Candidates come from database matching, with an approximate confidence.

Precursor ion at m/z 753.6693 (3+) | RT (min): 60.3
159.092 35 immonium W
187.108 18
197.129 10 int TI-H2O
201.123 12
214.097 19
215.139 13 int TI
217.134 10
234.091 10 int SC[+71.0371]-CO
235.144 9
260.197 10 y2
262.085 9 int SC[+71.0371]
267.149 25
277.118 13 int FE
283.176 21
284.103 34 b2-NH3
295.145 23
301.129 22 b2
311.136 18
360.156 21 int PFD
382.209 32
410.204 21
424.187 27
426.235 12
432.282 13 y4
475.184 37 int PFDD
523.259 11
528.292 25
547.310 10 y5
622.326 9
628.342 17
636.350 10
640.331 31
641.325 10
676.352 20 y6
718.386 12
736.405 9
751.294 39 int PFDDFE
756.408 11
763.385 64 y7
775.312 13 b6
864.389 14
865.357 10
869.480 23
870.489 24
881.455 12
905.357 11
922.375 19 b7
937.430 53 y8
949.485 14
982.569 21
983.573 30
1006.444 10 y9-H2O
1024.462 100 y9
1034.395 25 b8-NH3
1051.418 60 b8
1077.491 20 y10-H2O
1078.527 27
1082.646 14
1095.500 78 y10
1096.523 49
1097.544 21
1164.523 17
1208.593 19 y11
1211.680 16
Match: WNPFDDFEIASC[+71.0371]SEDATIK
Posterior probability: 0.90
PTMs: propionamide on C12
Formula: C100H143N23O35S
Calculated monoisotopic mass: 2257.9838 Da
Precursor mass error: +1.0 ppm
Matched intensity: 52%
Cleavages seen: 12 of 18
Source protein: Coronin-2A (CORO2A, Q92828)
Residues: 90-108
Species: Homo sapiens
Observed mass: 2257.986 Da
Stretches of unproven order: W1-N2, P3-D6, A16-T17, I18-K19

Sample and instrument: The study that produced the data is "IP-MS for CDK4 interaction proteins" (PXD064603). The material is from Homo sapiens. Cleaved with trypsin. Run on Orbitrap Fusion Lumos, fragmented with HCD.